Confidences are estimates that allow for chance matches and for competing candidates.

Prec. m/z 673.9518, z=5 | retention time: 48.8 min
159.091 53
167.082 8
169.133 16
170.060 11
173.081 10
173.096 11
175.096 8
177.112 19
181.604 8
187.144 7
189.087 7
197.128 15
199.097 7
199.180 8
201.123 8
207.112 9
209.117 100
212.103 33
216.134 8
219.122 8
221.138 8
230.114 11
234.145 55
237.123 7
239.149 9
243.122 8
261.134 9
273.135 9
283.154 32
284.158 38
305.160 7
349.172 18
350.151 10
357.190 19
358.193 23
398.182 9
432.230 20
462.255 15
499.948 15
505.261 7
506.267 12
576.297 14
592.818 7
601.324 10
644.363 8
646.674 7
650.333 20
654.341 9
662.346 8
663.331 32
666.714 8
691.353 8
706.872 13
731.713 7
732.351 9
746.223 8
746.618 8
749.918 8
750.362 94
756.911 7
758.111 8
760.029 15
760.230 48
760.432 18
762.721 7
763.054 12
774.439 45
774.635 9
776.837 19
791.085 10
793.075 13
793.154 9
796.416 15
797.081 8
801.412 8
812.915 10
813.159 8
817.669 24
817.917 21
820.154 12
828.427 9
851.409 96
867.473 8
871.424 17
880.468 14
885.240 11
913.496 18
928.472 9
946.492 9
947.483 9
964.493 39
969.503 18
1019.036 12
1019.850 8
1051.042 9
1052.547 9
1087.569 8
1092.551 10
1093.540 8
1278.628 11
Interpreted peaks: 234.145 is y2 +SK; 349.172 is y3 +D; 462.255 is y4 +L; 576.297 is y5 +N; 663.331 is y6 +S; 750.362 is y7 +S; 851.409 is y8 +T; 964.493 is y9 +L; 1092.551 is y10 +Q; 1278.628 is y11 +W; 871.424 is y15^2; 197.128 is b2 +VP; 801.412 is b19^3; 216.134 is y2-H2O; 732.351 is y7-H2O; 691.353 is b11-NH3^2; 169.133 is a2; 398.182 is internal PNW; 159.091 is imm. W
Shortlist:
1. VPNWFLNRQKDIIDGKYWQLTSSNLDSK | 0.90
Elemental formula: C153H233N41O45; Backbone bonds with an ion: 12 of 27; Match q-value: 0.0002; Neutral mass: 3364.723 Da; Order not shown by the fragments: V1-P2, N3-I13, D14-Y17, S27-K28

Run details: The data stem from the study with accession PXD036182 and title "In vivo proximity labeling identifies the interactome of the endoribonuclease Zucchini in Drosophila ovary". This sample is of Drosophila melanogaster origin. The sample: material: ovary; extract: streptavidin-enriched biotinylated peptides. Proteins were cut into peptides with trypsin. The instrument was Orbitrap Eclipse, and the fragmentation method was HCD.